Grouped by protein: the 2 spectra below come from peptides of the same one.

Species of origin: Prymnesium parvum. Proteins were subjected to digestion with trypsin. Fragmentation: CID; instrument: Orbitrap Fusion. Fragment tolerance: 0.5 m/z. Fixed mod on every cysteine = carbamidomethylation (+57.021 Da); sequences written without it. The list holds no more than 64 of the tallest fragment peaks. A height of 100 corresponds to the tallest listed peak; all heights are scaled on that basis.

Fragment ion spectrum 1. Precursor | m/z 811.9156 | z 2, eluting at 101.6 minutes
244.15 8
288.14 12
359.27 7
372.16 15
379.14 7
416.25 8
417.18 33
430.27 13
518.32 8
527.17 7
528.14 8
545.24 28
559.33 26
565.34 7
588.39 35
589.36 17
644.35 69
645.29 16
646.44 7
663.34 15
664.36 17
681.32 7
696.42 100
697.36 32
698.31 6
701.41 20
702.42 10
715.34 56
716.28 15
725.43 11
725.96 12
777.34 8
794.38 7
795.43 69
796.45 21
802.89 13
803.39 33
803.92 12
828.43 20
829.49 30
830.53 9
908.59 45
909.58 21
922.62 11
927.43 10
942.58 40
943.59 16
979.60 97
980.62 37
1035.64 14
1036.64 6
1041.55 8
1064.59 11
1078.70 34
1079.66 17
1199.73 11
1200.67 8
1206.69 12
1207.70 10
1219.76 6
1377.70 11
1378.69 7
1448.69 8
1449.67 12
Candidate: [Acetyl]-MNEQVALVHEALAR
Posterior probability: 0.99
Explained peaks: 359.27 [y3], 430.27 [y4], 559.33 [y5], 696.42 [y6], 795.43 [y7], 908.59 [y8], 979.60 [y9], 1078.70 [y10], 1206.69 [y11], 1449.67 [y13], 288.14 [b2], 417.18 [b3], 545.24 [b4], 644.35 [b5], 715.34 [b6], 828.43 [b7], 927.43 [b8], 1064.59 [b9], 1377.70 [b12], 1448.69 [b13], 777.34 [y7-H2O], 527.17 [b4-H2O], 528.14 [b4-NH3], 803.39 [precursor-H2O^2+], 645.29 [b5 isotope], 697.36 [y6 isotope], 716.28 [b6 isotope], 796.45 [y7 isotope], 909.58 [y8 isotope], 980.62 [y9 isotope], 1079.66 [y10 isotope], 1207.70 [y11 isotope], 1378.69 [b12 isotope]

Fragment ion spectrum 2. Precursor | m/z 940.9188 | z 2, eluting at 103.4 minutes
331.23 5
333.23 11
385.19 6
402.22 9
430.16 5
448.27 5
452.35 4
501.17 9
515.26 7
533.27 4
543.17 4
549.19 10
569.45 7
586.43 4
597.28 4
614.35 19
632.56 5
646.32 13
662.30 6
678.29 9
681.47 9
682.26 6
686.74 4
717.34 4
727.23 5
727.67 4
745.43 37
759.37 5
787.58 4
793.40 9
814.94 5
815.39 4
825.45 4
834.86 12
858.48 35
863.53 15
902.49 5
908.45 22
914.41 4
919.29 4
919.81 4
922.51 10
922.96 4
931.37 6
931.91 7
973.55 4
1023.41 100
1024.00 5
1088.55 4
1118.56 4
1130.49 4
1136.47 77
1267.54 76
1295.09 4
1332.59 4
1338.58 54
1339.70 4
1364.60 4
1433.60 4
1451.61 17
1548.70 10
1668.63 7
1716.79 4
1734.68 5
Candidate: VLGCLAMIDDDETDWK
Posterior probability: 0.99
Explained peaks: 333.23 [y2], 448.27 [y3], 549.19 [y4], 678.29 [y5], 793.40 [y6], 908.45 [y7], 1023.41 [y8], 1136.47 [y9], 1267.54 [y10], 1338.58 [y11], 1451.61 [y12], 1668.63 [y14], 834.86 [y14^2+], 543.17 [b5], 614.35 [b6], 745.43 [b7], 858.48 [b8], 973.55 [b9], 1088.55 [b10], 1332.59 [b12], 1548.70 [b14], 1734.68 [b15], 1118.56 [y9-H2O], 597.28 [b6-NH3], 727.23 [b7-H2O], 1716.79 [b15-H2O], 402.22 [a4], 515.26 [a5], 586.43 [a6], 931.91 [precursor-H2O^2+], 1339.70 [y11 isotope]

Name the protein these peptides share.
inorganic diphosphatase (AB1Y20_020116, A0AB34JWA3).

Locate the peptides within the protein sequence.
MNEQVALVHEALAR (1-14), VLGCLAMIDDDETDWK (378-393).

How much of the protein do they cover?
30/476 residues (6%).